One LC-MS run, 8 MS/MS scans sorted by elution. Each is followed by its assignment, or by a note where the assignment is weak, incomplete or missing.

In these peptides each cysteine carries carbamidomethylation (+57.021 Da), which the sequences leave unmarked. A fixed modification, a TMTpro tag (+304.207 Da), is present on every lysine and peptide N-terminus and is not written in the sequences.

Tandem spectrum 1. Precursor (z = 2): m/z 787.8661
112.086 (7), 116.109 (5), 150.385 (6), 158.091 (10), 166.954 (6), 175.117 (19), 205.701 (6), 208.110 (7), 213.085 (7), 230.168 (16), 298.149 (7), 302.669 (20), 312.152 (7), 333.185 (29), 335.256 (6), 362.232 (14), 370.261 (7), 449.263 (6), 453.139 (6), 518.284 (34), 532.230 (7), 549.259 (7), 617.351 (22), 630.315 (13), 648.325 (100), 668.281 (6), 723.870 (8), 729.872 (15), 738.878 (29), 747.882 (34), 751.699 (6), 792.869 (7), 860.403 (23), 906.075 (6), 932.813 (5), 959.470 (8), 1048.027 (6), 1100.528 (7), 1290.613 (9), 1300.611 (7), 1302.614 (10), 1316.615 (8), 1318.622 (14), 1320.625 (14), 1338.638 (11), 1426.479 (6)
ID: GSS[+79.9663]VPDVSEGTR
Estimated confidence: 0.98
Calculated mass: 1573.7310 Da
Explained intensity: 56%
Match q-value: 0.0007
Assigned peaks:
m/z 112.09: imm R-NH3
m/z 158.09: y1-NH3
m/z 175.12: y1
m/z 213.09: internal PD
m/z 312.15: internal VPD
m/z 333.19: y3
m/z 362.23: b1
m/z 449.26: b2
m/z 518.28: b3-H3PO4
m/z 532.23: y5-NH3
m/z 549.26: y5
m/z 617.35: b4-H3PO4
m/z 630.32: y6-H2O
m/z 648.33: y6
m/z 738.88: prec-H3PO4^2
m/z 860.40: y8
m/z 959.47: y9

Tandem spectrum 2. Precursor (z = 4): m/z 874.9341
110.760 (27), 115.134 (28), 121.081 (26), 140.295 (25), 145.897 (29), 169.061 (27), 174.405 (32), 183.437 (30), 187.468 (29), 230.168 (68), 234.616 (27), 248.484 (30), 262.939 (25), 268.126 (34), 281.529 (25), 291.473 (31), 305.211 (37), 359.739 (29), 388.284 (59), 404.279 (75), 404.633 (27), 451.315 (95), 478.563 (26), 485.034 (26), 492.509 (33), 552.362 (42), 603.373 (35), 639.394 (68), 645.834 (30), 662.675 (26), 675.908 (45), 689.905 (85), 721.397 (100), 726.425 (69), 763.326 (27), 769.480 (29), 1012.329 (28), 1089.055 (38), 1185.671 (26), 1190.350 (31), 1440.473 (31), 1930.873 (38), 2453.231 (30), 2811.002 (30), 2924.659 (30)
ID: VTSEPQKPNEDVDEQT[+79.9663]PSTSSTK
Estimated confidence: 0.45
Close rivals: VTSEPQKPNEDVDEQTPS[+79.9663]TSSTK 0.35; VTSEPQKPNEDVDEQTPST[+79.9663]SSTK 0.10
The peaks do not settle the modification site.
Assigned peaks (first sequence):
m/z 305.21: tag ion
m/z 404.28: b1
m/z 451.32: y1
m/z 552.36: y2
m/z 639.39: y3
m/z 689.91: b7^2
m/z 721.40: b4
m/z 726.43: y4
m/z 1089.06: b14^2
m/z 2453.23: y17-H3PO4

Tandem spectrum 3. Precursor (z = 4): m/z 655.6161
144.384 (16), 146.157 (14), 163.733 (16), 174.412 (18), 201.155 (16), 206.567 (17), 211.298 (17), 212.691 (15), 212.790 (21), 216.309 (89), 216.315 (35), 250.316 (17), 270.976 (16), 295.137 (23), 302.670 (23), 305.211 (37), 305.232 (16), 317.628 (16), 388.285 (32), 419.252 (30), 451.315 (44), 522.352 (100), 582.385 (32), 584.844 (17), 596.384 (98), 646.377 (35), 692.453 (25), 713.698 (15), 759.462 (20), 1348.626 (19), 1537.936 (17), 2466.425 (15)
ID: NVQLKPGGTS[+79.9663]QEGIAK
Estimated confidence: 0.55
Close rivals: NVQLKPGGT[+79.9663]SQEGIAK 0.35
The peaks do not settle the modification site.
Assigned peaks (first sequence):
m/z 305.21: tag ion
m/z 419.25: b1
m/z 451.32: y1
m/z 522.35: y2
m/z 596.38: b5^2
m/z 646.38: b3
m/z 692.45: y4
m/z 759.46: b4

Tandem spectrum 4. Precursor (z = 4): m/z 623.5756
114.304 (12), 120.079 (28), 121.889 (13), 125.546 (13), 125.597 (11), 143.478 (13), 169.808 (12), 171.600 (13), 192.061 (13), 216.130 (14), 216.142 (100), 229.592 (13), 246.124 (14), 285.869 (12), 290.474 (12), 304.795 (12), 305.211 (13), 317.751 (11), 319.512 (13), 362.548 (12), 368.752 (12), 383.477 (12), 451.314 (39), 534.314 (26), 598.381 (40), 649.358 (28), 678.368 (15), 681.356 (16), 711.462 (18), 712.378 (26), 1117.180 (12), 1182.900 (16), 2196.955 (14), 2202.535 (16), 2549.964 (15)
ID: DQSKTEGS[+79.9663]VCLFK
Estimated confidence: 0.95
Calculated mass: 2490.3011 Da
Explained intensity: 33%
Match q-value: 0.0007
Assigned peaks:
m/z 120.08: imm F
m/z 305.21: tag ion
m/z 451.31: y1
m/z 534.31: b4^2
m/z 598.38: y2
m/z 649.36: b6^2
m/z 711.46: y3
m/z 712.38: b8-H3PO4^2

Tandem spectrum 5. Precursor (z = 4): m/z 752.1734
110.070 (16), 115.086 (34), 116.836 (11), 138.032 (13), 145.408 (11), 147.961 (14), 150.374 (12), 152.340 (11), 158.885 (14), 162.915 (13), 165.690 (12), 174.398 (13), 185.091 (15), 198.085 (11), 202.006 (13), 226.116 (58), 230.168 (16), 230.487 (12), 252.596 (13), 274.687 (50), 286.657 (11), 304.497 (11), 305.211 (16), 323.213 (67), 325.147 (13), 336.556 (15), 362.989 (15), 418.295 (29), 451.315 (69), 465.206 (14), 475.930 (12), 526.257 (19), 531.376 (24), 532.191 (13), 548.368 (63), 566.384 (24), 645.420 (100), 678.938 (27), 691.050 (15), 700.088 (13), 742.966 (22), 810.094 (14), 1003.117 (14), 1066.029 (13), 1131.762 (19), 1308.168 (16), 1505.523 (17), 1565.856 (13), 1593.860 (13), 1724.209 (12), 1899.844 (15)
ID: LLKVS[+79.9663]PQQPGPSGSAPQPPK
Estimated confidence: 0.90
Calculated mass: 3004.6932 Da
Explained intensity: 53%
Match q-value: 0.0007
Assigned peaks:
m/z 185.09: internal PS
m/z 226.12: internal PQ
m/z 274.69: y2^2
m/z 305.21: tag ion
m/z 323.21: y3^2
m/z 418.30: b1
m/z 451.32: y1
m/z 531.38: b2
m/z 548.37: y2
m/z 566.38: b5-H3PO4^2
m/z 645.42: y3
m/z 678.94: b7-H3PO4^2
m/z 742.97: b8-H3PO4^2
m/z 1131.76: b5-H3PO4

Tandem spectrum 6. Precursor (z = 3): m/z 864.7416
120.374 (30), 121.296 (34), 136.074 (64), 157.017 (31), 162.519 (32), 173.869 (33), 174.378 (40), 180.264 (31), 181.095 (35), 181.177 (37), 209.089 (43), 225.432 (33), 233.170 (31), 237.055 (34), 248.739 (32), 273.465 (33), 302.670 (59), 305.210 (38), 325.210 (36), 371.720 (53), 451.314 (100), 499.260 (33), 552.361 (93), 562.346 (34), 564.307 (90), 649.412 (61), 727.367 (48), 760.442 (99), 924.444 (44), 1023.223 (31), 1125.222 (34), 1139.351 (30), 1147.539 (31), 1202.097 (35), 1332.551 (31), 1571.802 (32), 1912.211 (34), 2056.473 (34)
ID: CVYQS[+79.9663]LYM[+15.9949]GNEPTPTK
Estimated confidence: 0.50
Close rivals: CVYQSLYM[+15.9949]GNEPT[+79.9663]PTK 0.35
The peaks do not settle the modification site.
Assigned peaks (first sequence):
m/z 136.07: imm Y
m/z 305.21: tag ion
m/z 325.21: y3^2
m/z 451.31: y1
m/z 552.36: y2
m/z 564.31: b2
m/z 649.41: y3
m/z 727.37: b3
m/z 924.44: b5-H3PO4

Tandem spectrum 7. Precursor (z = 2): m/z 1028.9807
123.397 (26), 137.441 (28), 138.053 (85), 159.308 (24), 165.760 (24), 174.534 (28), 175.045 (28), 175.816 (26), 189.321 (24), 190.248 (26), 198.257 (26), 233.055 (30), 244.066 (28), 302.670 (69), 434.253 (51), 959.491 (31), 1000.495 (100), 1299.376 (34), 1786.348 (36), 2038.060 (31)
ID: ELS[+79.9663]LDDPEVEQVSGR
Estimated confidence: 0.60
Assigned peaks:
m/z 434.25: b1
m/z 959.49: b6-H3PO4
m/z 1000.50: y9

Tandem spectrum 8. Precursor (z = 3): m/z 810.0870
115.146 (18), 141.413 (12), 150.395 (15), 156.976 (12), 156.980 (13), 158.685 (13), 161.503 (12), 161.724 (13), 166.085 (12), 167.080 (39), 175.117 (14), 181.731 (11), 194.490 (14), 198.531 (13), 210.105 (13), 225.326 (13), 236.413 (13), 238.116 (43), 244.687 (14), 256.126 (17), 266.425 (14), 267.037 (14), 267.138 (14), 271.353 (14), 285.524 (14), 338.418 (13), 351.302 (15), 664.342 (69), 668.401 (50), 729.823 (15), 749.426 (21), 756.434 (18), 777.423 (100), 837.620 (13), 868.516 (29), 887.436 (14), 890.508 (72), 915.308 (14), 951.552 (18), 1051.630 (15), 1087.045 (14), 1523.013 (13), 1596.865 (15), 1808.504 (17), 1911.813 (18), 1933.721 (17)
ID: ETELLPSAAVM[+15.9949]ISPS[+79.9663]LITR
Estimated confidence: 0.60
Close rivals: ETELLPSAAVM[+15.9949]ISPSLIT[+79.9663]R 0.20; ETELLPSAAVM[+15.9949]IS[+79.9663]PSLITR 0.05
The peaks do not settle the modification site.
Assigned peaks (first sequence):
m/z 175.12: y1
m/z 664.34: b3
m/z 668.40: y6-H3PO4
m/z 777.42: b4
m/z 868.52: y8-H3PO4
m/z 890.51: b5

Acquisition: Origin (species): Homo sapiens. Obese participants were followed before and 3 and 6 months after bariatric surgery, and compared with normal-weight controls. Sperm and seminal fluid proteomes and phosphoproteomes were measured with TMT labelling. Sonication, trypsin digestion (S-trap), TMTpro labelling with global internal standard, Fe(III)-NTA phosphopeptide enrichment, high-pH fractionation, nanoLC (180 min gradient) on Q Exactive HF-X. Proteins were subjected to digestion with trypsin. Peptide fragmentation: HCD.